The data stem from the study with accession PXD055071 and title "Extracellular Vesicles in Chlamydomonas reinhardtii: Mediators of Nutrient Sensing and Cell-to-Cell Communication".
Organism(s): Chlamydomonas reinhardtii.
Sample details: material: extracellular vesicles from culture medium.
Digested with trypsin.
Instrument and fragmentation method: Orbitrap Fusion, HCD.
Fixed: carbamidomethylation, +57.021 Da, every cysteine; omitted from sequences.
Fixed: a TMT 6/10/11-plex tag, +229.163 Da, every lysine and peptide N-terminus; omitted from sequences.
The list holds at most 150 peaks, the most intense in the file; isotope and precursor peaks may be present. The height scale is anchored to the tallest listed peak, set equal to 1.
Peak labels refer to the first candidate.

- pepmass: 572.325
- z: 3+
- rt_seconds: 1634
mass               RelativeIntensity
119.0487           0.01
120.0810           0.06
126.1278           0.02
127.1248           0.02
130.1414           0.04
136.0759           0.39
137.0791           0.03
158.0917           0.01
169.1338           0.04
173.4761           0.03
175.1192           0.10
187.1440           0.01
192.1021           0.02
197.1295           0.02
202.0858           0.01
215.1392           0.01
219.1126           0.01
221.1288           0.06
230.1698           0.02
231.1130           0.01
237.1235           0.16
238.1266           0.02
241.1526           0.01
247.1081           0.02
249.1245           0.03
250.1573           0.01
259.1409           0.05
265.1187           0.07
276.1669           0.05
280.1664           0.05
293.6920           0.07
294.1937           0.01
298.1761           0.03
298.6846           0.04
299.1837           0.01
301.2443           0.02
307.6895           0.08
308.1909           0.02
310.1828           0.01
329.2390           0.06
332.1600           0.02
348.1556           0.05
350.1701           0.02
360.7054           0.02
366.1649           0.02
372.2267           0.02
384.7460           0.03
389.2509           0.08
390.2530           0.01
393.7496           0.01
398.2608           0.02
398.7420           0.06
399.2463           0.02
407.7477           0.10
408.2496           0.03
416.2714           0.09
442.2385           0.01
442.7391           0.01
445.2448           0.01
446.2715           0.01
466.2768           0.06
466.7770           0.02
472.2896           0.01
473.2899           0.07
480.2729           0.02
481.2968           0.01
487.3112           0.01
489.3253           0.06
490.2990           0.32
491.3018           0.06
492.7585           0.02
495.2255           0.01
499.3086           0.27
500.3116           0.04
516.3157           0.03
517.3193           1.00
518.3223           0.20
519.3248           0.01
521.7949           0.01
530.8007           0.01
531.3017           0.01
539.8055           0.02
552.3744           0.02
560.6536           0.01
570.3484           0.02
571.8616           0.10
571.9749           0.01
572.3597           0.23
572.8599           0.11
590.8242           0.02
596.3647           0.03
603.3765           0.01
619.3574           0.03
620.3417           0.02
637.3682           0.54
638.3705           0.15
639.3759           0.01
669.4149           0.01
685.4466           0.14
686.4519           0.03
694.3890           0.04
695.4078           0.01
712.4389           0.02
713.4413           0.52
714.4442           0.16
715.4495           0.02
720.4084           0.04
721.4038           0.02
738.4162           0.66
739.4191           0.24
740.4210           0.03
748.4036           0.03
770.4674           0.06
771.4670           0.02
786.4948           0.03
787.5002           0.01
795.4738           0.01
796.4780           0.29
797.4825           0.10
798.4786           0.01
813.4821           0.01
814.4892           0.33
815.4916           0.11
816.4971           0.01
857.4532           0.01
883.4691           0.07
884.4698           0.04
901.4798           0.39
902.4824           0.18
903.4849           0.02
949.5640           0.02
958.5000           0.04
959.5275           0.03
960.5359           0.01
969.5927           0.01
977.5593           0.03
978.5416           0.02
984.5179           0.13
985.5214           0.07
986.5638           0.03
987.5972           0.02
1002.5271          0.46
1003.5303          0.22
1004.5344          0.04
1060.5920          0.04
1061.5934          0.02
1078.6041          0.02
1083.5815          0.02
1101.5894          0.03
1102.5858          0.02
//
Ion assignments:
- 175.1192: y1 +R
- 276.1669: y2 +T
- 389.2509: y3 +I
- 490.2990: y4 +T
- 637.3682: y5 +F
- 738.4162: y6 +T
- 901.4798: y7 +Y
- 1002.5271: y8 +T
- 1101.5894: y9 +V
- 329.2390: b1 +V
- 416.2714: b2 +S
- 517.3193: b3 +T
- 713.4413: b5 +PV
- 814.4892: b6 +T
- 977.5593: b7 +Y
- 1078.6041: b8 +T
- 158.0917: y1-NH3
- 259.1409: y2-NH3
- 372.2267: y3-NH3
- 472.2896: y4-H2O
- 619.3574: y5-H2O
- 620.3417: y5-NH3
- 310.1828: y5-H2O++
- 720.4084: y6-H2O
- 360.7054: y6-H2O++
- 883.4691: y7-H2O
- 442.2385: y7-H2O++
- 984.5179: y8-H2O
- 492.7585: y8-H2O++
- 1083.5815: y9-H2O
- 590.8242: y10-H2O++
- 398.2608: b2-H2O
- 499.3086: b3-H2O
- 596.3647: b4-H2O
- 796.4780: b6-H2O
- 1060.5920: b8-H2O
- 301.2443: a1
- 489.3253: a3
- 685.4466: a5
- 786.4948: a6
- 169.1338: internal-PV-CO
- 187.1440: internal-TI-CO
- 197.1295: internal-PV
- 215.1392: internal-TI
- 221.1288: internal-TF-CO
- 231.1130: internal-TF-H2O
- 237.1235: internal-TY-CO
- 247.1081: internal-TY-H2O
- 249.1245: internal-TF
- 265.1187: internal-TY
- 280.1664: internal-TPV-H2O
- 298.1761: internal-TPV
- 332.1600: internal-TFT-H2O
- 348.1556: internal-TYT-H2O
- 350.1701: internal-TFT
- 366.1649: internal-TYT
- 120.0810: immonium F
- 136.0759: immonium Y
- 230.1698: tag ion
- 126.1278: tag reporter
- 127.1248: tag reporter
- 130.1414: tag reporter
- 137.0791: immonium Y M+1
- 238.1266: internal-TY-CO M+1
- 390.2530: y3 M+1
- 442.7391: y7-H2O++ M+1
- 491.3018: y4 M+1
- 500.3116: b3-H2O M+1
- 518.3223: b3 M+1
- 519.3248: b3 M+2
- 638.3705: y5 M+1
- 639.3759: y5 M+2
- 686.4519: a5 M+1
- 714.4442: b5 M+1
- 715.4495: b5 M+2
- 739.4191: y6 M+1
- 740.4210: y6 M+2
- 787.5002: a6 M+1
- 797.4825: b6-H2O M+1
- 798.4786: b6-H2O M+2
- 815.4916: b6 M+1
- 816.4971: b6 M+2
- 884.4698: y7-H2O M+1
- 902.4824: y7 M+1
- 903.4849: y7 M+2
- 985.5214: y8-H2O M+1
- 1003.5303: y8 M+1
- 1004.5344: y8 M+2
- 1061.5934: b8-H2O M+1
- 1102.5858: y9 M+1
Possible peptides:
  VSTPVTYTFTITR (prob. 0.99)
Molecular formula: C76[13C]4H128N17[15N]O23
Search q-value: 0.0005
Precursor neutral mass: 1713.953 Da
Residues whose order the peaks leave open: none